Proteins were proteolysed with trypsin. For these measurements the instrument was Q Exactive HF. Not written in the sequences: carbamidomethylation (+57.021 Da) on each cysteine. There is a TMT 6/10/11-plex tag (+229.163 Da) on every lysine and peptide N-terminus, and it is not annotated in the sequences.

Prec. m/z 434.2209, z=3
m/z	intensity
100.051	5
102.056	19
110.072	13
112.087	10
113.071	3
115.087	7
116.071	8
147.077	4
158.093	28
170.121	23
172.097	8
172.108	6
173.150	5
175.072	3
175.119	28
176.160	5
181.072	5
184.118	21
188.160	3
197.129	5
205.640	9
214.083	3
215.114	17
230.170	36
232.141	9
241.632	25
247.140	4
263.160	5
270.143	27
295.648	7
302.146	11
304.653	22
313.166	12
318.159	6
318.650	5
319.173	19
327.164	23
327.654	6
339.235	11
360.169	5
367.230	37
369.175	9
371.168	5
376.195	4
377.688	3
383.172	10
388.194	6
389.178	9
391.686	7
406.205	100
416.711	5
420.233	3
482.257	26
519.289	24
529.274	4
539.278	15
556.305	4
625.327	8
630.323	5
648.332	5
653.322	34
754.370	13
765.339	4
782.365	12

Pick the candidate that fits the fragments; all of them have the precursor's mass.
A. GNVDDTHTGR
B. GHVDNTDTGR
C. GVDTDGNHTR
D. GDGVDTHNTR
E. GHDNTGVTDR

Answer E: GHDNTGVTDR.

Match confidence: 90%
Fragment ions:
- 175.119: y1
- 648.332: y6
- 539.278: b3
- 270.143: b3++
- 653.322: b4
- 327.164: b4++
- 754.370: b5
- 377.688: b5++
- 158.093: y1-NH3
- 529.274: y5-H2O
- 630.323: y6-H2O
- 318.159: b4-H2O++
- 318.650: b4-NH3++
- 369.175: b5-NH3++
- 625.327: a4
- 110.072: H immonium
- 112.087: R-NH3 immonium
- 230.170: tag ion